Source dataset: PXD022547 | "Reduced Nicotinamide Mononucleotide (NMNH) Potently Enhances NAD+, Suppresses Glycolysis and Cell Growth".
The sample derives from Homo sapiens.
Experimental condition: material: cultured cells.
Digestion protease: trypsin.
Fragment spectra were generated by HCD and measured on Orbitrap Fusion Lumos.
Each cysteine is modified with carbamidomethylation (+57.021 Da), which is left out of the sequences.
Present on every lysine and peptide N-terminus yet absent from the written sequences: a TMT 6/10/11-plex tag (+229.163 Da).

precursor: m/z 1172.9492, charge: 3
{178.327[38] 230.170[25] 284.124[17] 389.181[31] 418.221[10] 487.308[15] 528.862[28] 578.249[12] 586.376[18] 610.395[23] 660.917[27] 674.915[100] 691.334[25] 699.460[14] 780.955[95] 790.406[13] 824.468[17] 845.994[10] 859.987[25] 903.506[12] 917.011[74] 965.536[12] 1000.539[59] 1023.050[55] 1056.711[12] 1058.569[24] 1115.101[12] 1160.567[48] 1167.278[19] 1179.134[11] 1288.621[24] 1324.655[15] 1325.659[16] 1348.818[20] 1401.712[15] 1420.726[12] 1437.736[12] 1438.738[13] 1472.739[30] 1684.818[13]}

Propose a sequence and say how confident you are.
GSIVLKYEPDSANPDALQCPIVLCGWR [99%]

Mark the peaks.
  230.170 tag ion
  284.124 int. PDA
  418.221 y3+
  487.308 b3+
  528.862 b6++
  578.249 y4+
  586.376 b4+
  610.395 b7++
  674.915 b8++
  691.334 y5+
  699.460 b5+
  780.955 b10++
  790.406 y6+
  824.468 b11++
  859.987 b12++
  917.011 b13++
  965.536 b14++
  1000.539 y8+
  1023.050 b15++
  1056.711 b6+
  1058.569 b16++
  1115.101 b17++
  1160.567 y9+
  1167.278 precursor-NH3+++
  1179.134 b18++
  1288.621 y10+
  1348.818 b8+
  1401.712 y11+
  1472.739 y12+
  1684.818 y14+

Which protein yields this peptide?
RNA cytosine C(5)-methyltransferase NSUN2 (NSUN2, Q08J23), residues 655 to 681.

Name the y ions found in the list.
y3, y4, y5, y6, y8, y9, y10, y11, y12 and y14.

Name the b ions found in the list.
b3, b4, b5, b6, b7, b8, b10, b11, b12, b13, b14, b15, b16, b17 and b18.